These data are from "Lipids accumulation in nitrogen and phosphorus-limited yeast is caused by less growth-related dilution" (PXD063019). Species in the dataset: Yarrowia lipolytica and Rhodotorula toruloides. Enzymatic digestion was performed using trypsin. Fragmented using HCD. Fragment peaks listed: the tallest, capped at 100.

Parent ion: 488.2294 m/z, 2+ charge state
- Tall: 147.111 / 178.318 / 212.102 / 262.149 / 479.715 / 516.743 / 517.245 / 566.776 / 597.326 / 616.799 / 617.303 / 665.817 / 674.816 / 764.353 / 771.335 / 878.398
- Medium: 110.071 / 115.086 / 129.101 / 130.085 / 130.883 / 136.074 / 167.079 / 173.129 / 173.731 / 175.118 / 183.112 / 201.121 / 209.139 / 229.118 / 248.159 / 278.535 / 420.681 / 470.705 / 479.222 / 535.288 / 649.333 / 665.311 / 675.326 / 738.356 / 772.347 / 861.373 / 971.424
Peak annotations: 129.101 -> y1-H2O, 130.085 -> y1-NH3, 147.111 -> y1, 212.102 -> b2, 248.159 -> y2, 479.222 -> precursor-H2O²⁺, 479.715 -> precursor-NH3²⁺, 535.288 -> y4, 649.333 -> y5, 764.353 -> y6, 861.373 -> y7-NH3, 878.398 -> y7
Candidate: PNDNTWTK
Confidence: 99%
Calculated monoisotopic mass: 974.4458 Da | Share of listed intensity explained: 33% | Observed mass: 974.444 Da | Order not shown by the fragments: T5-W6